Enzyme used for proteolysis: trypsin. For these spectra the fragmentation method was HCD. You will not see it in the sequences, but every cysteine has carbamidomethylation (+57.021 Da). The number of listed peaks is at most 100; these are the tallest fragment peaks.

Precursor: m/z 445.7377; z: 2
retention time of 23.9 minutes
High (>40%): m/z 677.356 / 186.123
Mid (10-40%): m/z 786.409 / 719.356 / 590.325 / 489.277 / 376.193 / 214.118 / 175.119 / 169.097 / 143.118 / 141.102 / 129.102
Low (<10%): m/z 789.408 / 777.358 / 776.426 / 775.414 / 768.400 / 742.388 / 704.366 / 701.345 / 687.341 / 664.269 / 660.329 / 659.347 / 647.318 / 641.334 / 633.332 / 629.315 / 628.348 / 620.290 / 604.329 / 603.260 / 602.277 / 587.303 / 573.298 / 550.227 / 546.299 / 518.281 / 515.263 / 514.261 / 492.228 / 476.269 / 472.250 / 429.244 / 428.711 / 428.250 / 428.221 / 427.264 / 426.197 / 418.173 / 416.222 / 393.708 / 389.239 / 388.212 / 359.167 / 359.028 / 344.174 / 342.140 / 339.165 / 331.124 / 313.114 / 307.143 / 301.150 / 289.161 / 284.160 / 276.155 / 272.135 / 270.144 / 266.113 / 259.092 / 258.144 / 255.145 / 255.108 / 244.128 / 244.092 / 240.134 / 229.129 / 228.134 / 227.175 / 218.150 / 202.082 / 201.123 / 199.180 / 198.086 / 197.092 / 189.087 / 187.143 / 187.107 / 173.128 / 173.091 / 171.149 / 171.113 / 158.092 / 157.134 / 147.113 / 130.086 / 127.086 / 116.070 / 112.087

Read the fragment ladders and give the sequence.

The uncharged mass of the precursor at m/z 445.7377 (2+) is 889.461 Da.

The y-ion series, read from the C-terminus, with a start of 19.018 (water plus a proton):
y1 175.119: +156.101 = R
y2 289.161: +114.042 = N
y3 376.193: +87.032 = S
y4 489.277: +113.084 = L/I
y5 590.325: +101.048 = T
y6 677.356: +87.031 = S
y7 776.426: +99.070 = V
Between the last y ion and the whole peptide (MH+): 114.04 = N

Series: b; read from: N-terminus; start: a proton (1.007):
b2 214.118: +213.111 = a gap, perhaps G + R, or N + V
b3 301.150: +87.032 = S

Sequence matched: NVSTLSNR (theoretical mass 889.462 Da). The mass differences alone cannot distinguish L from I.

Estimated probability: 0.99
Fragment matches: {"imm. R-NH3": 112.087, "y1-NH3": 158.092, "int(VS-H2O)": 169.097, "int(LS-CO)": 173.128, "y1": 175.119, "a2": 186.123, "int(VS)": 187.107, "int(ST)": 189.087, "b2-NH3": 197.092, "int(LS)": 201.123, "int(SN)": 202.082, "b2": 214.118, "y2-NH3": 272.135, "y2": 289.161, "b3": 301.150, "y3-NH3": 359.167, "y3": 376.193, "y4-NH3": 472.250, "y4": 489.277, "y5-NH3": 573.298, "y5": 590.325, "y6-H2O": 659.347, "y6-NH3": 660.329, "y6": 677.356, "y7": 776.426}